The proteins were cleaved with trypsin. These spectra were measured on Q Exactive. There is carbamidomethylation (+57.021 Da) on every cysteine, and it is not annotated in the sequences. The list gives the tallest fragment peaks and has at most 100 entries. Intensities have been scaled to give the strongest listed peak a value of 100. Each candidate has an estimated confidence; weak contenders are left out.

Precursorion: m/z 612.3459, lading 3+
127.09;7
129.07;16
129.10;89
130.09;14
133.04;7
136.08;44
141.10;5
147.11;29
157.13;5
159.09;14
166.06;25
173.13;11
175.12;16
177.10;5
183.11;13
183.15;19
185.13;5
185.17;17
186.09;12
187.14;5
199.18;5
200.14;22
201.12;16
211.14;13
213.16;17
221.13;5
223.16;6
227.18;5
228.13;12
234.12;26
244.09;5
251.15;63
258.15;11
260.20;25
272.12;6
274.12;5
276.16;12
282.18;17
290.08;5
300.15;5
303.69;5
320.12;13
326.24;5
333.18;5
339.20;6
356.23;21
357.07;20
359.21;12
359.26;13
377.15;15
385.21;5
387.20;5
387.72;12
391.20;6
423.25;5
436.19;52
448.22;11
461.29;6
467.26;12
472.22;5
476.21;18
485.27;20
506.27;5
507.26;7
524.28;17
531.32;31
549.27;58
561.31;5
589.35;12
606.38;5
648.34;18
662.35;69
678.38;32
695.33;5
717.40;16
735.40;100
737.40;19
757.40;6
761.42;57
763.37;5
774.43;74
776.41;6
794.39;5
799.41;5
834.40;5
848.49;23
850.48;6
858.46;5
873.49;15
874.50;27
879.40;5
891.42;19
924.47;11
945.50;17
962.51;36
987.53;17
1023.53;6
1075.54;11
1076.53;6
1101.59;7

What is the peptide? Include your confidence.
IHPLAGQGVNLGFGDVIK
Chance of being right: 99%

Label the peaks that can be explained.
147.11 [y1]; 260.20 [y2]; 359.26 [y3]; 531.32 [y5]; 678.38 [y6]; 735.40 [y7]; 848.49 [y8]; 251.15 [b2]; 461.29 [b4]; 589.35 [b6]; 717.40 [b7]; 359.21 [b7²⁺]; 774.43 [b8]; 387.72 [b8²⁺]; 873.49 [b9]; 987.53 [b10]; 129.10 [y1-H2O]; 130.09 [y1-NH3]; 945.50 [y9-NH3]; 1101.59 [y11-NH3]; 757.40 [b8-NH3]; 485.27 [b10-H2O²⁺]; 223.16 [a2]; 272.12 [GDV internal]; 282.18 [PLA internal]; 320.12 [FGD internal]; 339.20 [PLAG internal]; 377.15 [GFGD internal]; 385.21 [GDVI internal]; 467.26 [PLAGQ internal]; 524.28 [PLAGQG internal]
Further peaks fit a co-eluting peptide: GAKVEYQDALVLLCEK (3+), giving 129.07 [b2]; 356.23 [b4]; 436.19 [y3]; 549.27 [y4]; 648.34 [b6]; 662.35 [y5]; 761.42 [y6]; 874.50 [y7]; 891.42 [b8]; 1075.54 [b10]